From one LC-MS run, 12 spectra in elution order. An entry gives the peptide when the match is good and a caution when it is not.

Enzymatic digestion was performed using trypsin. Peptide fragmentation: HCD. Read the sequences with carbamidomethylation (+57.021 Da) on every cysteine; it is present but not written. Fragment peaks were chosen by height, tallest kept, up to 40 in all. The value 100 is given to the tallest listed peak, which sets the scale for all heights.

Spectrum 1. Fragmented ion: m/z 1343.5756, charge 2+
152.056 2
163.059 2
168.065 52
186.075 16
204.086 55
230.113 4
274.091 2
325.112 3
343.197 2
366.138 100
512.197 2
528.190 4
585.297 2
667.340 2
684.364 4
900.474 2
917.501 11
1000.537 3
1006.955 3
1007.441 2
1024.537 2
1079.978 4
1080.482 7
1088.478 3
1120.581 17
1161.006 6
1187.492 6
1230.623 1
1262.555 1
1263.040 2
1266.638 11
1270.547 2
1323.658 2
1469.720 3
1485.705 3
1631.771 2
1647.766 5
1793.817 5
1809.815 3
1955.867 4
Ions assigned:
- b2 +TQ, 230.113
- b3 +I, 343.197
- b5 +QN, 585.297
- b6 +V, 684.364
- b6-NH3, 667.340
- oxonium HexNAc-2H2O, 168.065
- oxonium HexNAc-H2O, 186.075
- oxonium HexNAc, 204.086
- oxonium HexHexNAc, 366.138
- oxonium HexHexNAcFuc, 512.197
- oxonium Hex2HexNAc, 528.190
- Y0, 917.501
- Y1, 1120.581
- Y1+Fuc, 1266.638
- Y2, 1323.658
- Y2+Fuc, 1469.720
- Y3, 1485.705
- Y4, 1647.766
- Y5, 1809.815
Best match: TQIQN[+1768.6395]VSK (high, 90%)
Precursor mass error: -0.2 ppm | Measured neutral mass: 2685.137 Da

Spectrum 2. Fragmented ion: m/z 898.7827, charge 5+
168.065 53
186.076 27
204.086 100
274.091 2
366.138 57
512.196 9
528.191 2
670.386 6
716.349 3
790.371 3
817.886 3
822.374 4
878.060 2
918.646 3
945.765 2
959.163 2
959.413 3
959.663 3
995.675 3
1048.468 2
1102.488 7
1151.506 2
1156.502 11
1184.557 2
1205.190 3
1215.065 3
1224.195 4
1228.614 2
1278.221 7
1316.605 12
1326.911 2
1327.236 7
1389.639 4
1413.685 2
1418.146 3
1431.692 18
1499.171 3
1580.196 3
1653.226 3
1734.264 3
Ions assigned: none
Best match: no peptide assigned
Measured neutral mass: 4488.877 Da

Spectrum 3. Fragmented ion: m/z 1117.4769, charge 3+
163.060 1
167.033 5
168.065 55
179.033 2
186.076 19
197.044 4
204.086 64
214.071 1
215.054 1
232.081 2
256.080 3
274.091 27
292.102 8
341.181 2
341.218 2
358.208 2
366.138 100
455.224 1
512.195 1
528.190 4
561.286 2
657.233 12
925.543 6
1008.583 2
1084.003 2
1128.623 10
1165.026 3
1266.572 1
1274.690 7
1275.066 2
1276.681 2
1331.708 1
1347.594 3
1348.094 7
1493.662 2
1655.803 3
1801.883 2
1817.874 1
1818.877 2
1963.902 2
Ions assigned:
- y3 +PNK, 358.208
- b3 +LLN, 341.218
- y3-NH3, 341.181
- y4-NH3, 455.224
- oxonium HexNAc-2H2O, 168.065
- oxonium HexNAc-H2O, 186.076
- oxonium HexNAc, 204.086
- oxonium NeuAc-H2O, 274.091
- oxonium NeuAc, 292.102
- oxonium HexHexNAc, 366.138
- oxonium HexHexNAcFuc, 512.195
- oxonium Hex2HexNAc, 528.190
- oxonium HexHexNAcNeuAc, 657.233
- Y0, 925.543
- Y1, 1128.623
- Y1+Fuc, 1274.690
- Y2, 1331.708
- Y4, 1655.803
- Y5, 1817.874
- Y5 iso1, 1818.877
Best match: LLNINPN[+2424.8671]K (high, 90%)
Precursor mass error: +0.7 ppm | Measured neutral mass: 3349.409 Da

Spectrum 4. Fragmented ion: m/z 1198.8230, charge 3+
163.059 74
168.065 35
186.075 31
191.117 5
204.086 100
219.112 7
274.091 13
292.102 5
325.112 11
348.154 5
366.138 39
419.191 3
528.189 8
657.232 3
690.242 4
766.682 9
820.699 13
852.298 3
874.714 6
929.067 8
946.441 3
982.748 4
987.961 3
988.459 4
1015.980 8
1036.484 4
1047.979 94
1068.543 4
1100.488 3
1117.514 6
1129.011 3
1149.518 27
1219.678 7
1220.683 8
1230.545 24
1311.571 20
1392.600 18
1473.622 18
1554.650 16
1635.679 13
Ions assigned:
- b2 +FA, 219.112
- b3 +E, 348.154
- b4 +A, 419.191
- b10, 1100.488
- a2, 191.117
- oxonium HexNAc-2H2O, 168.065
- oxonium HexNAc-H2O, 186.075
- oxonium HexNAc, 204.086
- oxonium HexHexNAc, 366.138
- oxonium Hex2HexNAc, 528.189
- Y2^3+, 766.682
- Y3^3+, 820.699
- Y4^3+, 874.714
- Y0^2+, 946.441
- Y1^2+, 1047.979
- Y2^2+, 1149.518
- Y3^2+, 1230.545
- Y4^2+, 1311.571
- Y5^2+, 1392.600
Best match: FAEAACDVVHVM[+15.9949]LNGSR with an N-glycan of about 1703 Da, composition not settled (high, 90%)
Measured neutral mass: 3593.447 Da

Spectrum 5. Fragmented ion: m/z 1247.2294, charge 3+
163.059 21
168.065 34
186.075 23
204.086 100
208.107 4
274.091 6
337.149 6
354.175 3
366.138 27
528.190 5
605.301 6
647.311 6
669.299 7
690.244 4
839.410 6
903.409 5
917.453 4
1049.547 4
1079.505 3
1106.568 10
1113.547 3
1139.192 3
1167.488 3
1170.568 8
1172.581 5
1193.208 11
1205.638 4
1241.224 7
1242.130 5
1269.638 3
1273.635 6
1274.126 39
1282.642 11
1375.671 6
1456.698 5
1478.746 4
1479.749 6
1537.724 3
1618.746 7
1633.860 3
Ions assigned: none
Best match: not identified
Measured neutral mass: 3738.666 Da

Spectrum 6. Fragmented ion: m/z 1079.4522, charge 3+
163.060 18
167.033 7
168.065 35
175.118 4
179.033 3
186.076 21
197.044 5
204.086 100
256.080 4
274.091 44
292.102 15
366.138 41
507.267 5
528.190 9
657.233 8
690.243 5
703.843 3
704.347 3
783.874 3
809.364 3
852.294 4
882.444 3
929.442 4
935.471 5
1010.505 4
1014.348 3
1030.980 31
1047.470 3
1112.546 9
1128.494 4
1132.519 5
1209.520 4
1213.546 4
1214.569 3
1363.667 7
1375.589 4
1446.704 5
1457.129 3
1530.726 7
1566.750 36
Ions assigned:
- y1 +R, 175.118
- y4 +NAF, 507.267
- y7 +FLD, 882.444
- y8 +Q, 1010.505
- oxonium HexNAc-2H2O, 168.065
- oxonium HexNAc-H2O, 186.076
- oxonium HexNAc, 204.086
- oxonium HexHexNAc, 366.138
- oxonium Hex2HexNAc, 528.190
- Y3^3+, 809.364
- Y0^2+, 929.442
- Y1^2+, 1030.980
- Y2^2+, 1132.519
- Y3^2+, 1213.546
- Y5^2+, 1375.589
Best match: TPM[+15.9949]TNSSIQFLDNAFR, glycosylated (about 1378 Da of glycan, composition uncertain) (high, 90%)
Measured neutral mass: 3235.335 Da

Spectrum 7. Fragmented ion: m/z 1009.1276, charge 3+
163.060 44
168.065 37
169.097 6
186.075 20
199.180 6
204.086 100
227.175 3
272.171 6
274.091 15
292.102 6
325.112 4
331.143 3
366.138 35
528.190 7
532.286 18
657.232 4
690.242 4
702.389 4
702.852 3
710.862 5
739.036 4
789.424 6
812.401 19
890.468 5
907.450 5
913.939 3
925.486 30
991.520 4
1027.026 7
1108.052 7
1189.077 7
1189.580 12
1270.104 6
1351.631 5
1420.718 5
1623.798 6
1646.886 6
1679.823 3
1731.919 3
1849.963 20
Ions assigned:
- y2 +PR, 272.171
- y4 +PY, 532.286
- y6 +GL, 702.389
- y7 +S, 789.424
- y8 +T, 890.468
- y9 +T, 991.520
- y13, 1420.718
- y13^2+, 710.862
- b2 +LL, 227.175
- a2, 199.180
- oxonium HexNAc-2H2O, 168.065
- oxonium HexNAc-H2O, 186.075
- oxonium HexNAc, 204.086
- oxonium HexHexNAc, 366.138
- oxonium Hex2HexNAc, 528.190
- Y3^3+, 739.036
- Y1^2+, 925.486
- Y2^2+, 1027.026
- Y3^2+, 1108.052
- Y4^2+, 1189.077
- Y5^2+, 1270.104
- Y0, 1646.886
- Y1, 1849.963
- int. PA, 169.097
- Y4^2+ iso1, 1189.580
Best match: LLPAFNTTSGLPYPR with an N-glycan of about 1378 Da, composition not settled (high, 90%)
Measured neutral mass: 3024.361 Da

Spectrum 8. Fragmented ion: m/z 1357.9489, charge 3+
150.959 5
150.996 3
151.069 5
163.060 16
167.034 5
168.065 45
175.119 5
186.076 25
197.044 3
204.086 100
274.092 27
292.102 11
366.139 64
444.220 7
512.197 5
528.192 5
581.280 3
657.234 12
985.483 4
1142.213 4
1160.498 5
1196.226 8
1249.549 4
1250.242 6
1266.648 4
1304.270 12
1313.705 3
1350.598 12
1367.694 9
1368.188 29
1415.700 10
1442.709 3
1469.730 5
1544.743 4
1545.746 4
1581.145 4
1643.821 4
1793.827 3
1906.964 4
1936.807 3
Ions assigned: none
Best match: unassigned
Measured neutral mass: 4070.825 Da

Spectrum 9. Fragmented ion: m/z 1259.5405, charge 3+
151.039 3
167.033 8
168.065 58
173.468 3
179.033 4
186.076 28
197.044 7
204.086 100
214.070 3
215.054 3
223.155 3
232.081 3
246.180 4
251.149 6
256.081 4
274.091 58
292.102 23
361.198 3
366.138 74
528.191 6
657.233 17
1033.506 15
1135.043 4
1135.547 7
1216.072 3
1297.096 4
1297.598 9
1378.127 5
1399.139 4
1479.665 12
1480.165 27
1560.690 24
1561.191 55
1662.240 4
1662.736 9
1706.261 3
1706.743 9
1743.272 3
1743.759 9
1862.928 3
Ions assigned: none
Best match: no reliable match
Measured neutral mass: 3775.600 Da

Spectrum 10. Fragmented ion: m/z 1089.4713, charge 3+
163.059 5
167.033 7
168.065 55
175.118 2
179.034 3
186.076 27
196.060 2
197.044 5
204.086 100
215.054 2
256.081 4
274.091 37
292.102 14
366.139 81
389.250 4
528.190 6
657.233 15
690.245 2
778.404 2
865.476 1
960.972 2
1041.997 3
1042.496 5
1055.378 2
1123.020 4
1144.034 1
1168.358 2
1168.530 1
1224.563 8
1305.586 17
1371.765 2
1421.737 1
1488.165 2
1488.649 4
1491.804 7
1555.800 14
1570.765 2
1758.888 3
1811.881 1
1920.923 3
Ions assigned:
- y1 +R, 175.118
- y3 +LT, 389.250
- y7, 865.476
- oxonium HexNAc-2H2O, 168.065
- oxonium HexNAc-H2O, 186.076
- oxonium HexNAc, 204.086
- oxonium NeuAc-H2O, 274.091
- oxonium NeuAc, 292.102
- oxonium HexHexNAc, 366.139
- oxonium Hex2HexNAc, 528.190
- oxonium HexHexNAcNeuAc, 657.233
- Y1^2+, 778.404
- Y3^2+, 960.972
- Y4^2+, 1041.997
- Y5^2+, 1123.020
- Y1, 1555.800
- Y2, 1758.888
- Y3, 1920.923
- Y4^2+ iso1, 1042.496
Best match: LM[+15.9949]N[+1913.6770]LTFLDLTR (high, 90%)
Precursor mass error: -0.6 ppm | Measured neutral mass: 3265.392 Da

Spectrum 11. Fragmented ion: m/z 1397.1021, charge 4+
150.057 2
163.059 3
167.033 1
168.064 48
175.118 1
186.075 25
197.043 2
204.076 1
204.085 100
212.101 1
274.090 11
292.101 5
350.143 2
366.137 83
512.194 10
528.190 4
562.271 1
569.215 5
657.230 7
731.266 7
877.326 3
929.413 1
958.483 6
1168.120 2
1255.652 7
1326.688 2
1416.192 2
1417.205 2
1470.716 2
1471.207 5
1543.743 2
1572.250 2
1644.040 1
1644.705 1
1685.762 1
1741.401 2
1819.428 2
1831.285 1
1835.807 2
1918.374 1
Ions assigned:
- y1 +R, 175.118
- y5, 562.271
- y8 +PIW, 958.483
- y11 +PSI, 1255.652
- y12 +A, 1326.688
- b2 +NP, 212.101
- b8, 929.413
- oxonium HexNAc-2H2O, 168.064
- oxonium HexNAc-H2O, 186.075
- oxonium HexNAc, 204.085
- oxonium HexHexNAc, 366.137
- oxonium HexHexNAcFuc, 512.194
- oxonium Hex2HexNAc, 528.190
- Y1^2+, 1470.716
- Y1+Fuc^2+, 1543.743
- Y2^2+, 1572.250
- Y1^2+ iso1, 1471.207
Best match: NPNNDQVFPNGTLAPSIPIWGGSWR with an N-glycan of about 2848 Da, composition not settled (high, 90%)
Measured neutral mass: 5584.379 Da

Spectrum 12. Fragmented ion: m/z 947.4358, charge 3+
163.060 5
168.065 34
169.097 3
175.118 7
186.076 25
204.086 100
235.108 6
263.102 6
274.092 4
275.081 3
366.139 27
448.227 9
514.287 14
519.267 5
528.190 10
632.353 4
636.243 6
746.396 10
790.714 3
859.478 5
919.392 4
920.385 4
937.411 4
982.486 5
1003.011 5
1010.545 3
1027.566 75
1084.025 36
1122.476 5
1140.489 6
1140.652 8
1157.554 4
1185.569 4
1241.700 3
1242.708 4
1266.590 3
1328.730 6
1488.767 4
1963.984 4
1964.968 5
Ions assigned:
- y1 +R, 175.118
- y3 +SW, 448.227
- y4 +A, 519.267
- y5 +L, 632.353
- y6 +N, 746.396
- y7 +L, 859.478
- y9 +PA, 1027.566
- y9^2+, 514.287
- y10 +L, 1140.652
- y11 +T, 1241.700
- y12 +S, 1328.730
- y13 +C, 1488.767
- b2 +DF, 263.102
- b5 +VNC, 636.243
- b8 +STL, 937.411
- y9-NH3, 1010.545
- b8-H2O, 919.392
- b8-NH3, 920.385
- a2, 235.108
- oxonium HexNAc-2H2O, 168.065
- oxonium HexNAc-H2O, 186.076
- oxonium HexNAc, 204.086
- oxonium HexHexNAc, 366.139
- oxonium Hex2HexNAc, 528.190
- Y2^3+, 790.714
- Y0^2+, 982.486
- Y1^2+, 1084.025
- Y2^2+, 1185.569
- Y3^2+, 1266.590
- Y0, 1963.984
- int. PA, 169.097
- int. NC, 275.081
- y11 iso1, 1242.708
Best match: DFVNCSTLPALNLASWR carrying about 876 Da of N-glycan of unsettled composition (high, 90%)
Measured neutral mass: 2839.286 Da